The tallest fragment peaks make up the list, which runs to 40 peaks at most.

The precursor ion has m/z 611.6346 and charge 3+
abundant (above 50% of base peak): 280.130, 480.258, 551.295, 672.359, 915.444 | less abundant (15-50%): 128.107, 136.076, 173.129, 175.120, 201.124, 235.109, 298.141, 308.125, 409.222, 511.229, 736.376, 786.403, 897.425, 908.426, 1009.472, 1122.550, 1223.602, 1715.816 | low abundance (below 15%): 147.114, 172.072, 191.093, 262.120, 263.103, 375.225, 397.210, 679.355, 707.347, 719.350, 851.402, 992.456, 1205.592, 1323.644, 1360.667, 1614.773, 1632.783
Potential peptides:
1. VTSNAHTLTGDGQAAAYR (confident, 99%)
Modified residues: none; Chemical formula: C76H121N25O28; Theoretical neutral mass: 1831.8813 Da; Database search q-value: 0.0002; Source protein: Succinate dehydrogenase flavoprotein subunit (sdhA2, A0ABY3Z053); Stretches of unproven order: V1-T2, S3-A5, A16-Y17
Fragment annotation: 136.076 = immonium Y; 173.129 = a2; 175.120 = y1; 201.124 = b2; 235.109 = internal AY; 409.222 = y3; 480.258 = y4; 551.295 = y5; 679.355 = y6; 707.347 = y14-H2O^2+; 719.350 = y7-NH3; 736.376 = y7; 851.402 = y8; 908.426 = y9; 992.456 = y10-NH3; 1009.472 = y10; 1122.550 = y11; 1205.592 = y12-H2O; 1223.602 = y12; 1360.667 = y13; 1614.773 = y16-H2O; 1632.783 = y16; 1715.816 = y17-H2O

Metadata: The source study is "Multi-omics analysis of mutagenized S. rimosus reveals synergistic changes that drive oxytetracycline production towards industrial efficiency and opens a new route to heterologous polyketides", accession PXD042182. The sample comes from Streptomyces rimosus subsp. rimosus. Conditions of this sample: material: cells. Proteolytic enzyme: trypsin. MS instrument: Q Exactive HF. Fragments with a clear isotope pattern were recalculated as singly charged ions.